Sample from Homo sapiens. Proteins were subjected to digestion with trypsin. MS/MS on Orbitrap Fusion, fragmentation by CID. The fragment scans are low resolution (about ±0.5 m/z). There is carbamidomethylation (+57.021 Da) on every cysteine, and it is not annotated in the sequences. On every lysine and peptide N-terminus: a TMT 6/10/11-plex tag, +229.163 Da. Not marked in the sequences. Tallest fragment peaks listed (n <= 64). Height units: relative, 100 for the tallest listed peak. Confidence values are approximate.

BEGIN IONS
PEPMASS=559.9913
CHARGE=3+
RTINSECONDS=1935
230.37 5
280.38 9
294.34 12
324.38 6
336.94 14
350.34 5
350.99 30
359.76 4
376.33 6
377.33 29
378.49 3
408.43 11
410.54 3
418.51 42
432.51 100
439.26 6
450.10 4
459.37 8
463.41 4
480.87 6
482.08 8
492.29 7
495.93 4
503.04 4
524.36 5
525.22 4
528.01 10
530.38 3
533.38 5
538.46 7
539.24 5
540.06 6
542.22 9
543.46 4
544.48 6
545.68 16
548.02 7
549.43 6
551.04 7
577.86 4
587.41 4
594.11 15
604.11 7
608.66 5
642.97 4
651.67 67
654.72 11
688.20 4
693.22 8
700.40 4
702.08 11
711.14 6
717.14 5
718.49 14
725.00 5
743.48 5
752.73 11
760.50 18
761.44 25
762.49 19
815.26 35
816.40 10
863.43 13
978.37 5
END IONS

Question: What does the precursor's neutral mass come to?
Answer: Applying (m/z − 1.00728) × 3 yields 1676.952 Da.

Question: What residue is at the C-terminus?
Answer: It is arginine (R).

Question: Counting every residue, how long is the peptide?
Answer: 10 amino acid residues.

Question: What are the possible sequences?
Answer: KLYPPEDTTR (almost certain, 99%)

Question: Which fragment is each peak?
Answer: 294.34 is b1^2, 350.99 is b2^2 or y6-H2O^2, 359.76 is y6^2, 377.33 is y3, 378.49 is y3 iso1, 408.43 is y7^2, 432.51 is b3^2, 492.29 is y4, 587.41 is b1, 594.11 is b6^2, 651.67 is b7^2, 702.08 is b8^2, 718.49 is y6, 752.73 is b9^2, 815.26 is y7, 816.40 is y7 iso1, 863.43 is b3, 978.37 is y8

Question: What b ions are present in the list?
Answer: b1, b3, b6, b7, b8 and b9.